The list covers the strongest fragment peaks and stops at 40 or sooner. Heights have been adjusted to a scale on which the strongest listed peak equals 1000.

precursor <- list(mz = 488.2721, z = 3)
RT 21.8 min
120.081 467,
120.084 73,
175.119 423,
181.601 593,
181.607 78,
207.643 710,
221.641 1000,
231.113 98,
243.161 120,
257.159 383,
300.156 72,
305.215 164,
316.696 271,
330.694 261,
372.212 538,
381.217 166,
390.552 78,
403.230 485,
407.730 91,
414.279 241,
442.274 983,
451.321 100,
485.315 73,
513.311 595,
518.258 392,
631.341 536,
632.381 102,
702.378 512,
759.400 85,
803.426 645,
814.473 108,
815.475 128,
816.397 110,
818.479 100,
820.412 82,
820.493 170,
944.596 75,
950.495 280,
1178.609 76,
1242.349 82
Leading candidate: (+304.21)-HAFTALDLDR (0.99)
Formula: C59[13C]7H104N16[15N]2O19
Intensity explained: 73%
Backbone bonds with an ion: 8 of 9
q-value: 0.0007
Taxon: Mus musculus
Observed mass: 1461.794 Da
Order not fixed by the main ion series: L8-D9
Peak labels:
| m/z | ion |
|---|---|
| 120.081 | Imm-F |
| 175.119 | y1 |
| 221.641 | b1²⁺ |
| 257.159 | b2²⁺ |
| 300.156 | int. ALD |
| 305.215 | whole tag |
| 330.694 | b3²⁺ |
| 372.212 | b4-H2O²⁺ |
| 381.217 | b4²⁺ |
| 403.230 | y3 |
| 407.730 | b5-H2O²⁺ |
| 414.279 | a1 |
| 442.274 | b1 |
| 485.315 | a2 |
| 513.311 | b2 |
| 518.258 | y4 |
| 631.341 | y5 |
| 632.381 | a3 |
| 702.378 | y6 |
| 803.426 | y7 |
| 950.495 | y8 |

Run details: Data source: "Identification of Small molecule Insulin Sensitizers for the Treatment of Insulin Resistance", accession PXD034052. Organism: Mus musculus. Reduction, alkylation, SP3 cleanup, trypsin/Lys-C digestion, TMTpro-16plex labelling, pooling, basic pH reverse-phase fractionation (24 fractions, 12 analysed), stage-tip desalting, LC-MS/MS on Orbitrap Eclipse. Recorded for this sample: multiplex: pooled TMTpro-16plex channels of mixed experimental conditions. The proteins were cleaved with trypsin. For these measurements the instrument was Orbitrap Eclipse and fragmentation was done by HCD.